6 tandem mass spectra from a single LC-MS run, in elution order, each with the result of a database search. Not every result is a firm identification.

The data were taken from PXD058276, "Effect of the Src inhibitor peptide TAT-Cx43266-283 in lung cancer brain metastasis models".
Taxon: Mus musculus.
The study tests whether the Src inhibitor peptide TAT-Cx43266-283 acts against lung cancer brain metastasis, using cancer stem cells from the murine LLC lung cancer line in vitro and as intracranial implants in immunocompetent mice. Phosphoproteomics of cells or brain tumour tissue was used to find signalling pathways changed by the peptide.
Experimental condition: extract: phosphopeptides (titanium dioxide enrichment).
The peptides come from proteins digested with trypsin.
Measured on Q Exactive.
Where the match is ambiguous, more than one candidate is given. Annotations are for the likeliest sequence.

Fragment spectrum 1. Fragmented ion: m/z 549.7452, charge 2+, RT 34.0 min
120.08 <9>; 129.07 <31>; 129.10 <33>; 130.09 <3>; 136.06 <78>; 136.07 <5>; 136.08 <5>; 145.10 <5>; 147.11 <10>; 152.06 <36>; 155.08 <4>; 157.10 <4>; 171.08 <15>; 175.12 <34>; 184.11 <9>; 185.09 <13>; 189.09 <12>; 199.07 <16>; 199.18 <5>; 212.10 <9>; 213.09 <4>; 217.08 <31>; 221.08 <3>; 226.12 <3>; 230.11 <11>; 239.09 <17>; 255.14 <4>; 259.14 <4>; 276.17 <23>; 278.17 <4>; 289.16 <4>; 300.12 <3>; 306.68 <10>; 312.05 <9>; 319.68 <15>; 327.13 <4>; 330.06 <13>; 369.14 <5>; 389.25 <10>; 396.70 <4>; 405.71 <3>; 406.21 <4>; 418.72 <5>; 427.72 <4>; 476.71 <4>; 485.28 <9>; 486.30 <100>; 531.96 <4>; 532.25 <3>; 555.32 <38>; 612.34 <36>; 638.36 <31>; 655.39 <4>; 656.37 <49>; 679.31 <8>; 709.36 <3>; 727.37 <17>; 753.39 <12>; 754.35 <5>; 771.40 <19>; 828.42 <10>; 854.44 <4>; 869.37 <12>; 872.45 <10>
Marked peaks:
175.12	y1
276.17	y2
389.25	y3
486.30	y4
754.35	y6
869.37	y7
129.07	b2
230.11	b3
259.14	y2-NH3
555.32	y5-H3PO4
278.17	y5-H3PO4²⁺
656.37	y6-H3PO4
771.40	y7-H3PO4
872.45	y8-H3PO4
476.71	y8-H2O²⁺
212.10	b3-H2O
327.13	b4-H2O
189.09	int(TD-CO)
199.07	int(TD-H2O)
217.08	int(TD)
Candidates:
  GATDTS[Phospho]PLTR [99%]
Modifications: phosphorylation on S6
Chemical formula: C41H72N13O20P
Precursor error: +0.4 ppm
Species: Mus musculus

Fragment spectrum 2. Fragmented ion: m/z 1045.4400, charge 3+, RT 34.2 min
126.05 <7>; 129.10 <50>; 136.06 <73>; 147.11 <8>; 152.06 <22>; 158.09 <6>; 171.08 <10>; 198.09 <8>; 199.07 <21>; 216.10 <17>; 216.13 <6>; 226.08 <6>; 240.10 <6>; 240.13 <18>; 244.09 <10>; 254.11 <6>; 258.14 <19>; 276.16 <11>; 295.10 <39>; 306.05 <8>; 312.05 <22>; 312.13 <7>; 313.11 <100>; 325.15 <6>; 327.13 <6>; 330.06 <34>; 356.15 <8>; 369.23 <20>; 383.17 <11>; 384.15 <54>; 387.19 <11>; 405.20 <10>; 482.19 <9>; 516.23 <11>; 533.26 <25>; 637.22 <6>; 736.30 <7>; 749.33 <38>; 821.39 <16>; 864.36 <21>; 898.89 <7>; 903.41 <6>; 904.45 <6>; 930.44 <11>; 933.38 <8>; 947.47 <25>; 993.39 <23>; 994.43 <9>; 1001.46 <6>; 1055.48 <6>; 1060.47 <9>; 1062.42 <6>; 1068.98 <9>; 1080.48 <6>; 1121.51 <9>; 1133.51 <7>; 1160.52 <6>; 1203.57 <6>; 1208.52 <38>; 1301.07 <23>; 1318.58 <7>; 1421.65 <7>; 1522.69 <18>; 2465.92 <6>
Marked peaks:
147.11	y1
276.16	y2
405.20	y3
533.26	y4
749.33	y6
864.36	y7
993.39	y8
1121.51	y9
1208.52	y10
1421.65	y12
1522.69	y13
1068.98	y18²⁺
1133.51	y19²⁺
216.10	b2
129.10	y1-H2O
258.14	y2-H2O
387.19	y3-H2O
516.23	y4-NH3
1060.47	y18-NH3²⁺
1318.58	y23-H3PO4²⁺
198.09	b2-H2O
199.07	b2-NH3
312.13	b3-H2O
313.11	b3-NH3
383.17	b4-H2O
384.15	b4-NH3
216.13	int(SK)
244.09	int(DQ)
Candidates:
  QSNASS[Phospho]DVEVEEKETNVSKEDTDQEEK [65%]
  QSNAS[Phospho]SDVEVEEKETNVSKEDTDQEEK [35%]
Species: Mus musculus

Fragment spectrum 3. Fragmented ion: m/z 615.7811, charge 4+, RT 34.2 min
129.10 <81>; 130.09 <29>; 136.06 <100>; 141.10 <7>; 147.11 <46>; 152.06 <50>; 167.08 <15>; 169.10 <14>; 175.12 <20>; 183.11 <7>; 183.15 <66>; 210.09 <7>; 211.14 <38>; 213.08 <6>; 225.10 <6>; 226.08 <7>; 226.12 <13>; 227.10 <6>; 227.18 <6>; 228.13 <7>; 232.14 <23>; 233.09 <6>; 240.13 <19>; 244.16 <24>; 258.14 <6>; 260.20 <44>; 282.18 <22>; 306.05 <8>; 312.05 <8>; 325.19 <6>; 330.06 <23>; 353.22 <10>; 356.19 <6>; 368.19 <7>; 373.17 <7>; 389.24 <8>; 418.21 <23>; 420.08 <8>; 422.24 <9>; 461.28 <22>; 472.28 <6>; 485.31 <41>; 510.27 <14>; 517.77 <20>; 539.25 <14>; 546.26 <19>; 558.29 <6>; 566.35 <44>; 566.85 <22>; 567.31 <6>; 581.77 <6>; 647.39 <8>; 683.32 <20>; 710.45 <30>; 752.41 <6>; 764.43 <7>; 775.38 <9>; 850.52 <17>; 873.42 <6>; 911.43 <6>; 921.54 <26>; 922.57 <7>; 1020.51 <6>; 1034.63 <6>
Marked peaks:
175.12	y1
232.14	y2
418.21	y4
546.26	y5
683.32	y6
911.43	y8
581.77	y10²⁺
373.17	b3
226.12	b2-H2O
227.10	b2-NH3
539.25	b5-H3PO4
Candidates:
  KDEPS[Phospho]PLNLSHHNLDHQGEGR [85%]
  KDEPSPLNLS[Phospho]HHNLDHQGEGR [5%]
Modifications: phosphorylation on S5
Chemical formula: C99H155N34O38P
Precursor error: -1.1 ppm
Species: Mus musculus

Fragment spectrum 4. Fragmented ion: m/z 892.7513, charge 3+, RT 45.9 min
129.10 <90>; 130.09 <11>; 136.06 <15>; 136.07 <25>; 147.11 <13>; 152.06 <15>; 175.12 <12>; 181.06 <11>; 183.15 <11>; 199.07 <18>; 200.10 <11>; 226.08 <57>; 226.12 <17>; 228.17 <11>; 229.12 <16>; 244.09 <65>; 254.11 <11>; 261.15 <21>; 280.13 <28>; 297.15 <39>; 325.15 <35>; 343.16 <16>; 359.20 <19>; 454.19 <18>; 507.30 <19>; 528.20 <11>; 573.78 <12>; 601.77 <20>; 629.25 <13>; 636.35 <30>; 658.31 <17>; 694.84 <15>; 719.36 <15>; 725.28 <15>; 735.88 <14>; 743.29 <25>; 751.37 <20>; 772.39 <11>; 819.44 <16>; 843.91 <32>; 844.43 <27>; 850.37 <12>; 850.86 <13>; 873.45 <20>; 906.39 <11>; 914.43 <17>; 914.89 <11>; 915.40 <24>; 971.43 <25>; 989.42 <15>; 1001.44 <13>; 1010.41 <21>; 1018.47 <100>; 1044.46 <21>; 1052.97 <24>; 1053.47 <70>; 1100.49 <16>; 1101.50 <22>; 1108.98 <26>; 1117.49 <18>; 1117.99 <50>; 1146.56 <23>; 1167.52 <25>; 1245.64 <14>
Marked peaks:
147.11	y1
261.15	y2
719.36	y6
1018.47	y9
1146.56	y10
573.78	y10²⁺
1245.64	y11
528.20	b5
629.25	b6
743.29	b7
129.10	y1-H2O
130.09	y1-NH3
1001.44	y9-NH3
819.44	y15-H3PO4²⁺
725.28	b7-H2O
1010.41	b10-H3PO4
Candidates:
  TSSDHTNPTS[Phospho]PLLVKPSDLSEENK [90%]
Modifications: phosphorylation on S10
Chemical formula: C109H179N30O46P
Precursor error: -0.2 ppm
Species: Mus musculus

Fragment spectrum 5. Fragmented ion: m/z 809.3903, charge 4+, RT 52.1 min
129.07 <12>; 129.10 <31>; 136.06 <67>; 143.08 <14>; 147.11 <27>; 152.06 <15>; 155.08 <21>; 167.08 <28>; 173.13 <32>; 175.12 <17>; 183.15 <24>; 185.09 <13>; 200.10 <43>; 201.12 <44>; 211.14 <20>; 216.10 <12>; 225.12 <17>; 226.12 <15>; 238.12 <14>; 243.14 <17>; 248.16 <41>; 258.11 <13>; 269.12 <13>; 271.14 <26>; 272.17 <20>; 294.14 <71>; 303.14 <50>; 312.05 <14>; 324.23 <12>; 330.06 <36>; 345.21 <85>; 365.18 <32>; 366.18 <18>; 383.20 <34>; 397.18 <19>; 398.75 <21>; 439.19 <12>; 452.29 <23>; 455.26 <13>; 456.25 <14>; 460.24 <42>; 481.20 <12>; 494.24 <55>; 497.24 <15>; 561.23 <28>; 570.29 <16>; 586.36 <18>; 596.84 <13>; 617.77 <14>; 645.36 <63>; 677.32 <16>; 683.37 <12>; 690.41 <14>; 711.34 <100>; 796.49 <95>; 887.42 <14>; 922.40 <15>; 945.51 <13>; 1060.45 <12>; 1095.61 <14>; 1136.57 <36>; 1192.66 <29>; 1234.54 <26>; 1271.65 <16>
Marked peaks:
147.11	y1
248.16	y2
345.21	y3
586.36	y5
796.49	y7
398.75	y7²⁺
1095.61	y11
1192.66	y12
596.84	y12²⁺
645.36	y13²⁺
129.07	b2
200.10	b3
271.14	b4
570.29	b7
683.37	b8
129.10	y1-H2O
455.26	y4-H2O
456.25	y4-NH3
439.19	b6-H2O
243.14	a4
216.10	int(GGT)
258.11	int(AAD)
269.12	int(PGGG)
324.23	int(PLL)
366.18	int(PPGGG)
452.29	int(QPLL)
494.24	int(PPGGGQ)
Candidates:
  GAAAADLLSSS[Phospho]PESQHGGTQPPGGGQPLLQPTK [55%]
  GAAAADLLSSSPES[Phospho]QHGGTQPPGGGQPLLQPTK [10%]
  GAAAADLLSS[Phospho]SPESQHGGTQPPGGGQPLLQPTK [10%]
  GAAAADLLS[Phospho]SSPESQHGGTQPPGGGQPLLQPTK [10%]
  other [15%]
Species: Mus musculus

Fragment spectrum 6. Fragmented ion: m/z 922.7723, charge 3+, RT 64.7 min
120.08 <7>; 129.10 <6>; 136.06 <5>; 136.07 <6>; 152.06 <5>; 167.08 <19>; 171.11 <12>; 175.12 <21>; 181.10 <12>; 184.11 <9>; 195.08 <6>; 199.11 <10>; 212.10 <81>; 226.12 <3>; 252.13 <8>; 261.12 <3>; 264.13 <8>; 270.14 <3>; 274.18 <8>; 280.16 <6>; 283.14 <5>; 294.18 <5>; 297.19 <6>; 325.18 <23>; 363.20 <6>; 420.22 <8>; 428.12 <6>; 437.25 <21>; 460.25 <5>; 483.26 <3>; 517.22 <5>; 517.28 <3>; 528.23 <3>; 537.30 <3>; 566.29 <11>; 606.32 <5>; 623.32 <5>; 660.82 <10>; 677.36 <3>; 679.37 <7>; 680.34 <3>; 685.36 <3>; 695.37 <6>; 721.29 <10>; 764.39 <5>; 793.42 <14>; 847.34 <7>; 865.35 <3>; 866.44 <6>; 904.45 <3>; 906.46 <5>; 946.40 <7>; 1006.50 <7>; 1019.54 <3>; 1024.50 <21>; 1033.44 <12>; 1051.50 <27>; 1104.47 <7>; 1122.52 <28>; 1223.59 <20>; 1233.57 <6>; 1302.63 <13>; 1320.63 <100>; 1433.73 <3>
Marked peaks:
175.12	y1
274.18	y2
437.25	y3
566.29	y4
679.37	y5
793.42	y6
1051.50	y8
1122.52	y9
1223.59	y10
1320.63	y11
660.82	y11²⁺
1433.73	y12
261.12	b2
428.12	b3
721.29	b6
865.35	b8
420.22	y3-NH3
904.45	y7-H2O
1302.63	y11-H2O
623.32	b6-H3PO4
680.34	b7-H3PO4
847.34	b8-H2O
866.44	b9-H3PO4
946.40	b9-H2O
1033.44	b10-H2O
1024.50	b11-H3PO4
1104.47	b11-H2O
171.11	int(PT-CO)
181.10	int(PT-H2O)
184.11	int(PN-CO)
199.11	int(PT)
212.10	int(PN)
252.13	int(PTA-H2O)
270.14	int(PTA)
283.14	int(APN)
294.18	int(PPV)
325.18	int(PNL)
528.23	int(PTAEE)
537.30	int(PPVGSV)
136.07	Y immonium
Candidates:
  YPS[Phospho]PPVGSVSAPNLPTAEENLEYVR [99%]
Modifications: phosphorylation on S3
Chemical formula: C120H185N30O43P
Precursor error: +0.0 ppm
Species: Mus musculus